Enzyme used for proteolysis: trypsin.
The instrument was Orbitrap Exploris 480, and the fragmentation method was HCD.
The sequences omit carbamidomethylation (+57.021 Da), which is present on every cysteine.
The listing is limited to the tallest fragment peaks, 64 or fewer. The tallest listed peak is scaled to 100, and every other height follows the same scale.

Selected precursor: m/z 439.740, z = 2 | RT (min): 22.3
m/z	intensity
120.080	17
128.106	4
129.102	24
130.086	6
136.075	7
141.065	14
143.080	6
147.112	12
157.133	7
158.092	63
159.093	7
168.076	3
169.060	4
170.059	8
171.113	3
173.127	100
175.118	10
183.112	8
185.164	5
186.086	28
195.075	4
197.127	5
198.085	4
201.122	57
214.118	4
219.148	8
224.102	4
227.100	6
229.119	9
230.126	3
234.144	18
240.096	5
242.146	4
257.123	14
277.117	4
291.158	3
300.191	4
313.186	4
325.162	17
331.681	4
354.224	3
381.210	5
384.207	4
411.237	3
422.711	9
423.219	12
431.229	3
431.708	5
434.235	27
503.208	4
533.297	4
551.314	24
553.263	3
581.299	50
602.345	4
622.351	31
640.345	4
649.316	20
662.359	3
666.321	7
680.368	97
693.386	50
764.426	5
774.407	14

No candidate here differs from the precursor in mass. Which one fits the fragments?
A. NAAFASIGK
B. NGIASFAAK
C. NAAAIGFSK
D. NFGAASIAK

C
Matching the b and y ions to the spectrum gives 6 for A, 2 for B, 9 for C and 2 for D.

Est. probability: 0.99
Annotated peaks: 120.080 = imm. F, 129.102 = y1-H2O, 130.086 = y1-NH3, 147.112 = y1, 158.092 = a2, 168.076 = b2-H2O, 169.060 = b2-NH3, 186.086 = b2, 214.118 = int. AAA, 234.144 = y2, 240.096 = b3-NH3, 257.123 = b3, 313.186 = int. AAIG, 381.210 = y3, 431.229 = precursor-NH3++, 551.314 = y5, 622.351 = y6, 693.386 = y7, 764.426 = y8